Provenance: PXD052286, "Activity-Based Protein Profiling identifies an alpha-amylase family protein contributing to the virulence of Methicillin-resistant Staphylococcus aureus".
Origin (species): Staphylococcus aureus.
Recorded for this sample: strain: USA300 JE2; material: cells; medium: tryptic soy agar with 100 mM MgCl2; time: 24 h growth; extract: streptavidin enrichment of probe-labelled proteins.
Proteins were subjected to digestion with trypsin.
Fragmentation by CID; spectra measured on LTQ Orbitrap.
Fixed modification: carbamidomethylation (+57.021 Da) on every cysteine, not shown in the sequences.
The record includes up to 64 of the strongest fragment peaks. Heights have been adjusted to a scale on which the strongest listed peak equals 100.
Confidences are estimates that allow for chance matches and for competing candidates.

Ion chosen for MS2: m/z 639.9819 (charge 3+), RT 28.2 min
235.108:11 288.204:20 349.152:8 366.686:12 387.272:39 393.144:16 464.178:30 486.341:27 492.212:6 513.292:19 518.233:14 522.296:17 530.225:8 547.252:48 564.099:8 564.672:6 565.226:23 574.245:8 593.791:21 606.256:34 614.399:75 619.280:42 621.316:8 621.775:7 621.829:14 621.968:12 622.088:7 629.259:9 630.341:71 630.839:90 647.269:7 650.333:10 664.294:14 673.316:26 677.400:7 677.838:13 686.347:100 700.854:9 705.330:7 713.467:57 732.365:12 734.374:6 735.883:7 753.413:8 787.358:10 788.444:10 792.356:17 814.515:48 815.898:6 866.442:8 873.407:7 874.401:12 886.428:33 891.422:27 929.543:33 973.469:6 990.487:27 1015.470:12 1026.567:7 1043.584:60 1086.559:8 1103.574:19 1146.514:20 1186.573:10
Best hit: ADFNVPLKDGEITNDNR (fairly high, 90%)
Molecular formula: C81H128N24O30; Error: +0.5 ppm; Share of listed intensity explained: 23%; Cleavages seen: 6 of 16; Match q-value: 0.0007; Observed mass: 1916.924 Da
Matched peaks: y6(2+) = 366.686 | y4 = 518.233 | b5-NH3 = 530.225 | b5 = 547.252 | b11(2+) = 593.791 | y5 = 619.280 | b12(2+) = 650.333 | y12-NH3(2+) = 677.838 | y12(2+) = 686.347 | b13(2+) = 700.854 | y6 = 732.365 | y13(2+) = 735.883 | y15(2+) = 866.442 | b11 = 1186.573